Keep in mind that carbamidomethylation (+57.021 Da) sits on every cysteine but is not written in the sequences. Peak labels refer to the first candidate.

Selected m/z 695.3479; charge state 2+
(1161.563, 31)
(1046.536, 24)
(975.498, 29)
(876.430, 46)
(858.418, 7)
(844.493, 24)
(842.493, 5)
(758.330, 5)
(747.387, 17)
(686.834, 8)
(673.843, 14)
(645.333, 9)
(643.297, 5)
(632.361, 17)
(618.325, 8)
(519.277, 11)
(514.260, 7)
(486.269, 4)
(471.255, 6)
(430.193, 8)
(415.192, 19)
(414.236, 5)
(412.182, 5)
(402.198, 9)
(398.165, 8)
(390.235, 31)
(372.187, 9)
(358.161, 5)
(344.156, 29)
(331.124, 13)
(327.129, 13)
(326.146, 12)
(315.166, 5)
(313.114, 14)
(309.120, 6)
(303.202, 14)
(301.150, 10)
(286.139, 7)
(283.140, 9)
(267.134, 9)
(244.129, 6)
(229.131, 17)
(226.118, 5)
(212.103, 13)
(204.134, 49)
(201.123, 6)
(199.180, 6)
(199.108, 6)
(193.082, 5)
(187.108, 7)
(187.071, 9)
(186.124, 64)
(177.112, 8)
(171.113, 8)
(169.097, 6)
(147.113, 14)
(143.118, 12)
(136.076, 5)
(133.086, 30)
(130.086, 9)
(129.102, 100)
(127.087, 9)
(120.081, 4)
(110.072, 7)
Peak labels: 147.113: y(1) | 204.134: y(2) | 303.202: y(3) | 390.235: y(4) | 519.277: y(5) | 632.361: y(6) | 747.387: y(7) | 876.430: y(8) | 975.498: y(9) | 1046.536: y(10) | 1161.563: y(11) | 645.333: y(12)^2+ | 229.131: b(2) | 344.156: b(3) | 415.192: b(4) | 514.260: b(5) | 758.330: b(7) | 129.102: y(1)-H2O | 130.086: y(1)-NH3 | 186.124: y(2)-H2O | 187.108: y(2)-NH3 | 858.418: y(8)-H2O | 212.103: b(2)-NH3 | 326.146: b(3)-H2O | 327.129: b(3)-NH3 | 398.165: b(4)-NH3 | 486.269: a(5) | 686.834: precursor-NH3^2+ | 143.118: internal-AV-CO | 171.113: internal-AV | 187.071: internal-DA | 244.129: internal-KD | 286.139: internal-DAV | 315.166: internal-KDA | 358.161: internal-EDL | 414.236: internal-KDAV
Peptide call: (+43.01)-GKDAVEDLESVGK (0.99)
Mass error: +2.1 ppm
Backbone bonds with an ion: 12 of 12
Organism: Homo sapiens
Precursor neutral mass: 1388.681 Da

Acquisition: organism=Homo sapiens. Conditions of this sample: material: sweat. Fragmentation = HCD.